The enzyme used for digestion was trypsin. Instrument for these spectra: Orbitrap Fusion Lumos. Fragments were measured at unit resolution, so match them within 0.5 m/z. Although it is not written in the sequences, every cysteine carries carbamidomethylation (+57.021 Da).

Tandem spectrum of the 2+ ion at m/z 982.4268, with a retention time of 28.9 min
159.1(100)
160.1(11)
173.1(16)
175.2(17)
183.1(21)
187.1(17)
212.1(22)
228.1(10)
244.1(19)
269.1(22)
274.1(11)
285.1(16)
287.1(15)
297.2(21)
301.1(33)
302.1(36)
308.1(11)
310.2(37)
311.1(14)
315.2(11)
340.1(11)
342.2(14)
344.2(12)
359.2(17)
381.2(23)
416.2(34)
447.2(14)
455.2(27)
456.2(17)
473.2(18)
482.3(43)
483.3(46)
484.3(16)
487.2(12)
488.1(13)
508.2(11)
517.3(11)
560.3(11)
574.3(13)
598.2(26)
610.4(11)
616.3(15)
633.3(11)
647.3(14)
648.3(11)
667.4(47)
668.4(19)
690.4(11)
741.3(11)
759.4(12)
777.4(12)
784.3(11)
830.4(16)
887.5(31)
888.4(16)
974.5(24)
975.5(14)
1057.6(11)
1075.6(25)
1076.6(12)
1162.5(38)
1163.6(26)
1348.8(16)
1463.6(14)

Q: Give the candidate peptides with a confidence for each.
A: EAGGWDWSTSGYGQTAYK (almost certain)

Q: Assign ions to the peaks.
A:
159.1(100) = immonium W
160.1(11) = ?
173.1(16) = a2
175.2(17) = ?
183.1(21) = b2-H2O
187.1(17) = ?
212.1(22) = ?
228.1(10) = ?
244.1(19) = ?
269.1(22) = ?
274.1(11) = ?
285.1(16) = ?
287.1(15) = a4
297.2(21) = b4-H2O
301.1(33) = ?
302.1(36) = ?
308.1(11) = ?
310.2(37) = y2
311.1(14) = ?
315.2(11) = b4
340.1(11) = ?
342.2(14) = ?
344.2(12) = ?
359.2(17) = ?
381.2(23) = y3
416.2(34) = ?
447.2(14) = ?
455.2(27) = ?
456.2(17) = ?
473.2(18) = a5
482.3(43) = y4
483.3(46) = b5-H2O
484.3(16) = b5-H2O+i
487.2(12) = ?
488.1(13) = ?
508.2(11) = ?
517.3(11) = ?
560.3(11) = ?
574.3(13) = ?
598.2(26) = b6-H2O
610.4(11) = y5
616.3(15) = b6
633.3(11) = ?
647.3(14) = ?
648.3(11) = ?
667.4(47) = y6
668.4(19) = y6+i
690.4(11) = ?
741.3(11) = ?
759.4(12) = ?
777.4(12) = ?
784.3(11) = b7-H2O
830.4(16) = y7
887.5(31) = y8
888.4(16) = y8+i
974.5(24) = y9
975.5(14) = y9+i
1057.6(11) = y10-H2O
1075.6(25) = y10
1076.6(12) = y10+i
1162.5(38) = y11
1163.6(26) = y11+i
1348.8(16) = y12
1463.6(14) = y13